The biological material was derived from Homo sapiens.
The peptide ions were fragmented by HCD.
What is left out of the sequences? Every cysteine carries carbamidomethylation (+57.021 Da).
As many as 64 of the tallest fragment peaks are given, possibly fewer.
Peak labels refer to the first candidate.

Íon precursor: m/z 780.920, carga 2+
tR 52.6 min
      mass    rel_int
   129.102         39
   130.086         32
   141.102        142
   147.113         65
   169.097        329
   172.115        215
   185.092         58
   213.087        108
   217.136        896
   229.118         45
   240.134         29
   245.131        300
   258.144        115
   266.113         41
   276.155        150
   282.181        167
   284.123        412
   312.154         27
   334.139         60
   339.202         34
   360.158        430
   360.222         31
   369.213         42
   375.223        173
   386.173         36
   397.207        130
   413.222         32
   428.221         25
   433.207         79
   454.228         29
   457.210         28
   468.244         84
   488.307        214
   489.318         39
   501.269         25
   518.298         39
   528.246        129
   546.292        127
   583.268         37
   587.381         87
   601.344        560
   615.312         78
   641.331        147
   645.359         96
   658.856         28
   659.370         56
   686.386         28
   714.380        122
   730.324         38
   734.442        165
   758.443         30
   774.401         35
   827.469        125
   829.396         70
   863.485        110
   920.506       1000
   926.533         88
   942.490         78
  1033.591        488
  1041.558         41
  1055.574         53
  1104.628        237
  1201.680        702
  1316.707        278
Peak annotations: 129.102 [y1-H2O], 130.086 [y1-NH3], 141.102 [internal PA-CO], 147.113 [y1], 169.097 [internal PA], 185.092 [internal DP-CO], 213.087 [internal DP], 217.136 [a2], 229.118 [internal LD], 245.131 [b2], 258.144 [y2-H2O], 276.155 [y2], 282.181 [internal PAL], 284.123 [internal DPA], 334.139 [internal GEF], 339.202 [internal PALG], 360.158 [b3], 375.223 [y3], 397.207 [internal LDPA], 433.207 [internal GEFV], 457.210 [b4], 468.244 [internal PALGE], 488.307 [y4], 528.246 [b5], 587.381 [y5], 601.344 [y11++], 615.312 [internal PALGEF], 641.331 [b6], 658.856 [y12++], 734.442 [y6], 863.485 [y7], 920.506 [y8], 1033.591 [y9], 1104.628 [y10], 1201.680 [y11], 1316.707 [y12]
Suggested sequence: MLDPALGEFVLVEK
Confidence: 0.99
Mods: none | Chemical formula: C72H117N15O21S | Neutral mass: 1559.825 Da | Order taken from the database: M1-L2